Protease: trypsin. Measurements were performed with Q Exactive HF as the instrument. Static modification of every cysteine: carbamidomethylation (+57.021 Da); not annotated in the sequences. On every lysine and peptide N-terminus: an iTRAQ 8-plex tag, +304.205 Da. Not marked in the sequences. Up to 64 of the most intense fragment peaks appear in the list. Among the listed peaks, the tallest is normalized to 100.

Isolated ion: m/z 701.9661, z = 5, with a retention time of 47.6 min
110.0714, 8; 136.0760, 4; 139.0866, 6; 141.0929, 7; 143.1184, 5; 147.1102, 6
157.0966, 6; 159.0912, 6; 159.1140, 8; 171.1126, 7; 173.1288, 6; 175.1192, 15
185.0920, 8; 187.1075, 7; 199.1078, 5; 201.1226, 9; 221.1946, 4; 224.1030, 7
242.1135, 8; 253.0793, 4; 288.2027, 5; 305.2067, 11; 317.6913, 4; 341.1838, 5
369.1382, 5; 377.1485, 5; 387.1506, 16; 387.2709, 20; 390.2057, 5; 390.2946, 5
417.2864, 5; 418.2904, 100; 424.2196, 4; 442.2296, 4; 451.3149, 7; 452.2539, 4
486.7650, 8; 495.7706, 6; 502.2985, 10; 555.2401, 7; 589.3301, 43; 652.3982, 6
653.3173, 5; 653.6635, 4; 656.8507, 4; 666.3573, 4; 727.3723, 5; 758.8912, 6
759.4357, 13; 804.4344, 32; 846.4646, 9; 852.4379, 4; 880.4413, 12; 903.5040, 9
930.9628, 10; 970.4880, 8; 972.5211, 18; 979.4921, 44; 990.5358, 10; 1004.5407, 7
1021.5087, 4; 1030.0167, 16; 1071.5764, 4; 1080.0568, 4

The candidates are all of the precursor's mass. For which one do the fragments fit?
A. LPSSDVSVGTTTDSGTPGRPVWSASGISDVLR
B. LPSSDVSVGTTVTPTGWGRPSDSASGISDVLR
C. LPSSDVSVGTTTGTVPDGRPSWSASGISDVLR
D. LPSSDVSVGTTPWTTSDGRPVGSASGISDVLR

Option B. The b and y ion matches total 12 for A, 18 for B, 12 for C and 12 for D.

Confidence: very high, 99%
Peak assignments:
  143.12 GI-CO internal
  157.10 VG internal
  159.09 W immonium
  159.11 VS-CO internal
  171.11 GI internal
  173.13 TV-CO internal
  175.12 y1
  185.09 PS internal
  187.11 VS internal
  199.11 TP internal
  201.12 TV internal
  288.20 y2
  387.15 PSSD internal
  387.27 y3
  390.29 a1
  418.29 b1
  502.30 y4
  589.33 y5
  653.32 y19+++
  758.89 y15++
  759.44 y7
  804.43 b5
  846.46 y8
  880.44 y17++
  903.50 b6
  930.96 y18++
  970.49 y19-H2O++
  972.52 b7-H2O
  979.49 y19++
  990.54 b7
  1004.54 y10
  1021.51 y20-NH3++
  1030.02 y20++